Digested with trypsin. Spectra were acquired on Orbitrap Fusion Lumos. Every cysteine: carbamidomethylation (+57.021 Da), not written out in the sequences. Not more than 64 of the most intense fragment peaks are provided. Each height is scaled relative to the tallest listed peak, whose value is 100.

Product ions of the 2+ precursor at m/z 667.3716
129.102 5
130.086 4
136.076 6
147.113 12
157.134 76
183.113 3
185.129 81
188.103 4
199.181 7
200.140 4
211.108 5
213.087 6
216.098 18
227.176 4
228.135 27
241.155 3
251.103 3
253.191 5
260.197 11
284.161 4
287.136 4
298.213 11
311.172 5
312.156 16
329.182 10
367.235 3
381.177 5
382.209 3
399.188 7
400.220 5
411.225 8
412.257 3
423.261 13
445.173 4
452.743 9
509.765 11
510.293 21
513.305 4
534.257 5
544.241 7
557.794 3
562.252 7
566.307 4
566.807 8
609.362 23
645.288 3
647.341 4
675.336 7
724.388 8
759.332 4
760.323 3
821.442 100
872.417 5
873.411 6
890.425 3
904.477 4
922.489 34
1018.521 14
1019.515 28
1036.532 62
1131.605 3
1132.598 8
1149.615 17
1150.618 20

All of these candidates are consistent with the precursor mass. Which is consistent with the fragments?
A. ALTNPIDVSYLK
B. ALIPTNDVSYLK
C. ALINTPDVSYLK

Final answer: C, ALINTPDVSYLK. The b and y ions that match come to 9 for A, 10 for B and 15 for C.

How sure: 99%
Identified fragments:
y_1-H2O	129.102
y_1-NH3	130.086
immonium Y	136.076
y_1	147.113
a_2	157.134
b_2	185.129
int. NT-CO	188.103
int. LI-CO	199.181
int. IN-CO	200.140
int. PD	213.087
int. NT	216.098
int. LI	227.176
int. IN	228.135
int. SY	251.103
y_2	260.197
b_3	298.213
int. INT-H2O	311.172
int. PDV	312.156
int. INT	329.182
int. PDVS	399.188
y_7++	411.225
b_4	412.257
y_3	423.261
y_8-H2O++	452.743
y_9-H2O++	509.765
y_4	510.293
b_5	513.305
int. PDVSY	562.252
y_10-H2O++	566.307
y_5	609.362
int. PDVSYL	675.336
y_6	724.388
y_7	821.442
y_8-H2O	904.477
y_8	922.489
y_9-H2O	1018.521
y_9-NH3	1019.515
y_9	1036.532
y_10-H2O	1131.605
y_10-NH3	1132.598
y_10	1149.615
y_10 13C	1150.618